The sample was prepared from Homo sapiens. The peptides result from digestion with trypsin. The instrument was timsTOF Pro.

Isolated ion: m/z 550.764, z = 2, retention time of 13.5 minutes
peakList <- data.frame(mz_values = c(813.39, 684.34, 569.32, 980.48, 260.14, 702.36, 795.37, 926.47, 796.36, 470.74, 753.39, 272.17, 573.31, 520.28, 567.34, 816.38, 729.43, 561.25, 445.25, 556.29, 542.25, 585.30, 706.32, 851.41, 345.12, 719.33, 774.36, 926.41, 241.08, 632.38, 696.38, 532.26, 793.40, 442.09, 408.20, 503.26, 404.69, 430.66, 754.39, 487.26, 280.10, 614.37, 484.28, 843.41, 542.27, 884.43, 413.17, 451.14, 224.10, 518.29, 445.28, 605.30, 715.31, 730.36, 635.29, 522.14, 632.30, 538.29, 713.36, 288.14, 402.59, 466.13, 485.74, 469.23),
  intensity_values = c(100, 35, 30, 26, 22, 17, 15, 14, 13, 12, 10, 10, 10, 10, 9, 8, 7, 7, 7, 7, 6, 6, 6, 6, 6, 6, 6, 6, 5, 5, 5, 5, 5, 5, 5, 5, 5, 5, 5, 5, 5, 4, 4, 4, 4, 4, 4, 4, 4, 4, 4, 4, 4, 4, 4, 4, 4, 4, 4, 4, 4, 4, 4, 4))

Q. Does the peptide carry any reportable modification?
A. Yes, the peptide bears propionamide on C1.

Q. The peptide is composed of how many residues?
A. The peptide has 9 residues.

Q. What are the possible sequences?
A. C[Propionamide]IEDGSIHR (confidence 99%)

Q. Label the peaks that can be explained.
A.
| m/z | ion |
|---|---|
| 813.39 | y7 |
| 684.34 | y6 |
| 569.32 | y5 |
| 260.14 | a2 |
| 795.37 | y7-H2O |
| 926.47 | y8 |
| 796.36 | y7-NH3 |
| 542.25 | parent-NH3^2 |
| 926.41 | b8 |
| 288.14 | b2 |

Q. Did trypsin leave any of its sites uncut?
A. Missed cleavages: none.